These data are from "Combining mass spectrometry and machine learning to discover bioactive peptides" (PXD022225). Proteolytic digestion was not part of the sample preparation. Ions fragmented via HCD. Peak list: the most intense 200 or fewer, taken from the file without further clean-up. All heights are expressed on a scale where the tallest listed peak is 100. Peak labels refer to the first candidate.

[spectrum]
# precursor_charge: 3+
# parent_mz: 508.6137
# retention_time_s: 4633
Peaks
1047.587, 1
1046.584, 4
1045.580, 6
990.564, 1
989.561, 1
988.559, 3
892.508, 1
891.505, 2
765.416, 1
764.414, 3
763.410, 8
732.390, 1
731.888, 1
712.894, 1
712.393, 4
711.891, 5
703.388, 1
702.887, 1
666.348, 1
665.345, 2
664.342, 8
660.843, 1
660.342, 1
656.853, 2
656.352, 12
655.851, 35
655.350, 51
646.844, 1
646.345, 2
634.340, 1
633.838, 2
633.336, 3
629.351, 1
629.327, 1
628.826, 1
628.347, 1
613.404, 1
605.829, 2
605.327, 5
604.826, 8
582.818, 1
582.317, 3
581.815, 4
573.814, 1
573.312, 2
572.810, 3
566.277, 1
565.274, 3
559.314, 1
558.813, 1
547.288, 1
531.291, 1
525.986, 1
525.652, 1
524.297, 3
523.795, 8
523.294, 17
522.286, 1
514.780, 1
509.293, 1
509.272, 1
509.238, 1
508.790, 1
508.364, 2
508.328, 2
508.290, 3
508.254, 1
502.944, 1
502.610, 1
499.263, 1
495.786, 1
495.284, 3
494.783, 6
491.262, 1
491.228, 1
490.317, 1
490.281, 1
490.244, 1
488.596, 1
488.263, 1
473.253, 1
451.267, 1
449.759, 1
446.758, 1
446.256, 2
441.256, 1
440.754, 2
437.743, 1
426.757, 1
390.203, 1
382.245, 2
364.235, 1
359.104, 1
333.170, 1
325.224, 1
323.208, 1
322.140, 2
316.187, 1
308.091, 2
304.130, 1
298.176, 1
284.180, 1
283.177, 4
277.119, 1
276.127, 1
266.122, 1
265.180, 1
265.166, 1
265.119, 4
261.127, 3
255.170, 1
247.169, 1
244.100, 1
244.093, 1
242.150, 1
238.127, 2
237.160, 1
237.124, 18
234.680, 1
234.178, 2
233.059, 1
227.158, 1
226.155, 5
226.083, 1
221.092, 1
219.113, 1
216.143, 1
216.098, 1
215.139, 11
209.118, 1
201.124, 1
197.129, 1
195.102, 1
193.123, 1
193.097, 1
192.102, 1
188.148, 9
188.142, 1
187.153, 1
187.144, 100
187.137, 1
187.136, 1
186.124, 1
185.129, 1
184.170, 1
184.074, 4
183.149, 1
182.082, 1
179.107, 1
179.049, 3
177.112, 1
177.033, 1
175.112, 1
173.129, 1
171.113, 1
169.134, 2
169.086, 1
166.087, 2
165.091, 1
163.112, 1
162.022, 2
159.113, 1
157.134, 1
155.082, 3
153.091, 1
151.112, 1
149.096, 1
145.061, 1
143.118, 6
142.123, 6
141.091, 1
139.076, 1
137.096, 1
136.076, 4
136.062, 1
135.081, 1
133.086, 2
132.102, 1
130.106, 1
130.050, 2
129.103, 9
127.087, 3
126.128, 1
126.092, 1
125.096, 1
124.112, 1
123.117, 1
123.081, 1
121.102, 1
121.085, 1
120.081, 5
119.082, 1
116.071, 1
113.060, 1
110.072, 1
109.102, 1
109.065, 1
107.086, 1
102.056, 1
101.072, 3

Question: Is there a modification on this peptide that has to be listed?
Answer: No.

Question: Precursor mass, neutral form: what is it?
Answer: It comes to 1522.819 Da, via (m/z − 1.00728) × 3.

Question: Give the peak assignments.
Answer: 166.087 [y1 +F], 565.274 [y4 +RNE], 664.342 [y5 +V], 763.410 [y6 +V], 891.505 [y7 +K], 446.256 [y7++], 988.559 [y8 +P], 494.783 [y8++], 1045.580 [y9 +G], 523.294 [y9++], 604.826 [y10++ +Y], 655.350 [y11++ +T], 711.891 [y12++ +I], 215.139 [b2 +TI], 316.187 [b3 +T], 277.119 [y2-H2O], 437.743 [y7-NH3++], 514.780 [y9-NH3++], 646.345 [y11-H2O++], 702.887 [y12-H2O++], 197.129 [b2-H2O], 298.176 [b3-H2O], 187.144 [a2], 502.610 [precursor-H2O+++], 127.087 [int GP-CO], 155.082 [int GP], 193.097 [int YG-CO], 216.098 [int NE-CO], 221.092 [int YG], 226.083 [int NE-H2O], 226.155 [int PK], 237.124 [int TY-CO], 244.093 [int NE], 265.119 [int TY], 283.177 [int GPK], 304.130 [int TYG-H2O], 322.140 [int TYG], 325.224 [int PKV], 382.245 [int GPKV], 499.263 [int VRNE], 102.056 [imm. E], 120.081 [imm. F], 136.076 [imm. Y], 121.085 [imm. F 13C], 188.148 [a2 13C], 216.143 [b2 13C], 227.158 [int PK 13C], 238.127 [int TY-CO 13C], 266.122 [int TY 13C], 284.180 [int GPK 13C], 446.758 [y7++ 13C], 495.284 [y8++ 13C], 495.786 [y8++ 13C2], 502.944 [precursor-H2O+++ 13C], 523.795 [y9++ 13C], 524.297 [y9++ 13C2], 566.277 [y4 13C], 605.327 [y10++ 13C], 605.829 [y10++ 13C2], 646.844 [y11-H2O++ 13C], 655.851 [y11++ 13C], 656.352 [y11++ 13C2], 656.853 [y11++ 13C3], 665.345 [y5 13C], 666.348 [y5 13C2], 703.388 [y12-H2O++ 13C], 712.393 [y12++ 13C], 712.894 [y12++ 13C2], 764.414 [y6 13C], 765.416 [y6 13C2], 892.508 [y7 13C], 989.561 [y8 13C], 990.564 [y8 13C2], 1046.584 [y9 13C], 1047.587 [y9 13C2]

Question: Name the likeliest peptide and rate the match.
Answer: TITYGPKVVRNEF
Estimated probability: 99%

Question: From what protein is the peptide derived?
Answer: Fatty acid-binding protein, liver (Fabp1, P12710), residues 51 to 63.

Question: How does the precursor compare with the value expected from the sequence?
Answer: Expected m/z 508.6121; deviation +3.2 ppm.